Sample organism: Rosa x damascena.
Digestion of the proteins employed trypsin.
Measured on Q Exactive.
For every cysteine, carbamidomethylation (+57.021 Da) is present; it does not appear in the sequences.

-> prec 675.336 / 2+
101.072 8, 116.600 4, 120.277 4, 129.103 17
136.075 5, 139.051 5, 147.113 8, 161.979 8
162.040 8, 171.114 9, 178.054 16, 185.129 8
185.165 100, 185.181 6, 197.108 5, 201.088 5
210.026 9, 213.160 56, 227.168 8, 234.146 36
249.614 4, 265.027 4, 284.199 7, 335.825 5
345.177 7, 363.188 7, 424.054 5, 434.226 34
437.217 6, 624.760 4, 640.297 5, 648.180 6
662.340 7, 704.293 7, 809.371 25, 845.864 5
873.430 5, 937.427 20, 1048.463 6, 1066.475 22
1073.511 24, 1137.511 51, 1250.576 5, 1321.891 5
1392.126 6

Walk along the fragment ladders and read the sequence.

Since the precursor at m/z 675.336 has charge 2+, its neutral mass is 1348.657 Da.

Starting from water plus a proton (19.018), the y series reads from the C-terminus:
y1 147.113: +128.095 = K
y2 234.146: +87.033 = S
y3 363.188: +129.042 = E
y4 434.226: +71.038 = A
y6 662.340: +228.114 = maybe D + L/I, or E + V; order not shown
y7 809.371: +147.031 = M(+15.99)
y8 937.427: +128.056 = Q
y9 1066.475: +129.048 = E
y10 1137.511: +71.036 = A
Step from the last y ion to MH+: 212.15 = maybe L/I + V; order not shown

b ions, from the N-terminus, starting at a proton (1.007):
b2 213.160: +212.153 = maybe L/I + V; order not shown
b3 284.199: +71.039 = A

From these steps alone: <gap 212.153>AEQM[Oxidation]<gap 228.114>AESK.

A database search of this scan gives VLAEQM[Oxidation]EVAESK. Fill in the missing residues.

VL weighs 212.152, for the gap of 212.153.
EV weighs 228.111, for the gap of 228.114.
The peptide's calculated mass is 1348.654 Da.

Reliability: near certain
Fragment ions: [(147.113, "y_1"), (234.146, "y_2"), (363.188, "y_3"), (434.226, "y_4"), (662.340, "y_6"), (809.371, "y_7"), (937.427, "y_8"), (1066.475, "y_9"), (1137.511, "y_10"), (213.160, "b_2"), (284.199, "b_3"), (129.103, "y_1-H2O"), (345.177, "y_3-H2O"), (873.430, "y_8-CH4SO"), (1048.463, "y_9-H2O"), (1073.511, "y_10-CH4SO"), (185.165, "a_2"), (171.114, "internal VA"), (185.129, "internal LA"), (201.088, "internal AE"), (101.072, "immonium Q")]